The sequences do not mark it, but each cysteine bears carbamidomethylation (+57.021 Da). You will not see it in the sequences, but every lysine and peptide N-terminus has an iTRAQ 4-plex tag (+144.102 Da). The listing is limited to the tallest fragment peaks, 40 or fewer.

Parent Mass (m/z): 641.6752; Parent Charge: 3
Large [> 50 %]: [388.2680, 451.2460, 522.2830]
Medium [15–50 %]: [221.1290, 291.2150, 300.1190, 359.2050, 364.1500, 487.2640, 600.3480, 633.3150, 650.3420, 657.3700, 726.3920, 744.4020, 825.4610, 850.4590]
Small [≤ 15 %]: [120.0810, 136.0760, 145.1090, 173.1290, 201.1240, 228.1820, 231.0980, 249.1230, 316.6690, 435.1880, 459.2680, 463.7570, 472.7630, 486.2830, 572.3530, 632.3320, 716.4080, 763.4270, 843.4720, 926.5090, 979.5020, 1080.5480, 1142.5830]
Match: VN[Deamidated]QIGSVTESLQACK - 50% / VN[Deamidated]QIGSVTESIQACK - 50%
Mass alone cannot separate the I and L versions.
Precursor neutral mass: 1922.004 Da
Peak assignments (top candidate):
- 291.22: y1
- 451.25: y2
- 522.28: y3
- 650.34: y4
- 763.43: y5
- 850.46: y6
- 979.50: y7
- 1080.55: y8
- 359.21: b2
- 487.26: b3
- 600.35: b4
- 657.37: b5
- 744.40: b6
- 843.47: b7
- 632.33: y4-H2O
- 633.32: y4-NH3
- 726.39: b6-H2O
- 825.46: b7-H2O
- 926.51: b8-H2O
- 1142.58: b10-H2O
- 459.27: a3
- 572.35: a4
- 716.41: a6
- 173.13: internal VT-CO
- 201.12: internal VT
- 231.10: internal TE
- 145.11: intact tag

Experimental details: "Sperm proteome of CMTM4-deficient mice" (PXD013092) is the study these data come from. The sample derives from Mus musculus. Sample conditions: material: sperm; itraq mix: Cmtm4 knockout and wild type. Proteins were digested with trypsin. The instrument in this experiment was Q Exactive.